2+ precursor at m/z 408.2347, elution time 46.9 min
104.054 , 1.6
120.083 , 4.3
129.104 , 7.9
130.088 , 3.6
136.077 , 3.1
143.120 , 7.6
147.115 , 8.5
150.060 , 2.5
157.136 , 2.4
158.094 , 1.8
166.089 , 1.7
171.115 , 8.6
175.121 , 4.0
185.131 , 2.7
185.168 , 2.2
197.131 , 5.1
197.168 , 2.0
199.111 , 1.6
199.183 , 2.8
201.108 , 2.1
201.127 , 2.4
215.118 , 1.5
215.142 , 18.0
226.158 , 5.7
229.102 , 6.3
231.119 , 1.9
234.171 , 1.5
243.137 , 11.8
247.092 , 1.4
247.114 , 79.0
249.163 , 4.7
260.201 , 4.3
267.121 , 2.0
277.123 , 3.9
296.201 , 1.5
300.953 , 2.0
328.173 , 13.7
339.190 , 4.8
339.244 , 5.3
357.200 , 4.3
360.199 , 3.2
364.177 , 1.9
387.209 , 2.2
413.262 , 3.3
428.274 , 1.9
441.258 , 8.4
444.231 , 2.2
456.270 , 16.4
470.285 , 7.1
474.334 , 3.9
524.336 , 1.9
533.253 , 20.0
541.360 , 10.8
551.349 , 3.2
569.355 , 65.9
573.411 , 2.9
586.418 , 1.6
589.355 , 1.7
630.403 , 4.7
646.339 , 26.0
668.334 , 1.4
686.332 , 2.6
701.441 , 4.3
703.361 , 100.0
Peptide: KPMVLPM
Probability correct: 0.95
Close rivals: none
Elemental formula: C37H66N8O8S2
Precursor mass error: +12.7 ppm
Matched intensity: 41%
Bonds covered: 5 of 6
Precursor neutral mass: 814.455 Da
Peak annotations: {"y2": 247.114, "b5": 569.355, "b4": 456.270, "int(PMV)": 328.173, "a5": 541.360, "y4-H2O": 441.258, "y2-H2O": 229.102, "b2": 226.158, "b3-H2O": 339.190, "b3": 357.200, "b5-H2O": 551.349, "y3": 360.199, "y1": 150.060, "a4": 428.274, "immonium M": 104.054}

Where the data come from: Digestion: trypsin. The instrument in this experiment was Q Exactive HF-X; ions were fragmented by HCD.